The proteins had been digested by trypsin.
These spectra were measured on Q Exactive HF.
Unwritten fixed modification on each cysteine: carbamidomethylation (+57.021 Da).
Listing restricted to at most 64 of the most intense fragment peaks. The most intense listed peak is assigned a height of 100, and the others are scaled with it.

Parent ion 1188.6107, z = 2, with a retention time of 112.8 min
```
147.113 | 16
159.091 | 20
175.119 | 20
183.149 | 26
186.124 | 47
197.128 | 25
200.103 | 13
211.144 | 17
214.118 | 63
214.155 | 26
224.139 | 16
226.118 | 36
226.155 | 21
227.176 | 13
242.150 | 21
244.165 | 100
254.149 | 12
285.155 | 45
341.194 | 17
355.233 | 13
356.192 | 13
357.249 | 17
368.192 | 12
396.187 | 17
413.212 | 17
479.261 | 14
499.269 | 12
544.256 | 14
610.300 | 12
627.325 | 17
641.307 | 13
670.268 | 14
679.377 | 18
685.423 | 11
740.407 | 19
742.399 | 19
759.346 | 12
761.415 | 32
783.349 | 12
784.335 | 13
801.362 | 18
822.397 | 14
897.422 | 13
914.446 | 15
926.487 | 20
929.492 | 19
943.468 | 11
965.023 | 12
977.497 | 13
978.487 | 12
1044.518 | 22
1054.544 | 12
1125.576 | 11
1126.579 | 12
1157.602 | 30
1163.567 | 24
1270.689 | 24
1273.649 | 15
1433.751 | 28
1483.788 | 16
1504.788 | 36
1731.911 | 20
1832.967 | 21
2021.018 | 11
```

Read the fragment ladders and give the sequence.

Neutral mass 2375.207 Da (precursor m/z 1188.6107, 2+).

Series: y; read from: C-terminus; start: water plus a proton (19.018):
y1 147.113: +128.095 = K
y2 244.165: +97.052 = P
y3 357.249: +113.084 = L/I
y? 685.423: +328.174 = a stretch that the mass alone does not identify
y? 929.492: +244.069 = a gap that may be D + E, or M(+15.99) + P (this step gives no order)
y? 1044.518: +115.026 = D
y? 1157.602: +113.084 = L/I
y? 1270.689: +113.087 = L/I
y? 1433.751: +163.062 = Y
y? 1504.788: +71.037 = A
y? 1731.911: +227.123 = a gap that may be A + R, or L/I + N, or Q + V (this step gives no order)
y? 1832.967: +101.056 = T
y? 2021.018: +188.051 = a gap that may be G + M (this step gives no order)
Beyond the last y ion, up to the whole peptide (MH+): 355.20 = a stretch that the mass alone does not identify

b series, read from the N-terminus, starting from a proton (1.007):
b2 214.118: +213.111 = a gap that may be G + R, or N + V (this step gives no order)
b3 285.155: +71.037 = A
b4 356.192: +71.037 = A
b5 413.212: +57.020 = G
b6 544.256: +131.044 = M
b? 759.346: +215.090 = a gap that may be N + T, or Q + S (this step gives no order)
b? 943.468: +184.122 = a gap that may be A + L/I (this step gives no order)

Given the precursor mass, the b ion at 759.346 and the y ion at 1731.911 break bonds that are 114.04 apart: maybe N, or G + G
Given the precursor mass, the b ion at 759.346 and the y ion at 1504.788 break bonds that are 113.09 apart: L/I

From these steps alone: [213.111]AAGMT[114.04]LAYLLD[244.069][328.174]LPK. Each L may be isoleucine.

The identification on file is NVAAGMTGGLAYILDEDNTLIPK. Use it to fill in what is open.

The gap of 213.111 is NV, calculated 213.111.
The gap of 114.04 is GG, calculated 114.043.
The gap of 244.069 is ED, calculated 244.070.
The gap of 328.174 is NTL, calculated 328.175.
Its calculated mass is 2375.204 Da, and the precursor gives 2375.207.

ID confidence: confident
Assigned peaks: {"y1": 147.113, "y2": 244.165, "y3": 357.249, "y6": 685.423, "y8": 929.492, "y9": 1044.518, "y10": 1157.602, "y11": 1270.689, "y12": 1433.751, "y13": 1504.788, "y16": 1731.911, "y17": 1832.967, "y19": 2021.018, "b2": 214.118, "b3": 285.155, "b4": 356.192, "b5": 413.212, "b6": 544.256, "b9": 759.346, "b11": 943.468, "y2-H2O": 226.155, "b5-NH3": 396.187, "a2": 186.124, "int IP-CO": 183.149, "int AAG": 200.103, "int IP": 211.144, "int IL": 227.176, "int VAA": 242.150}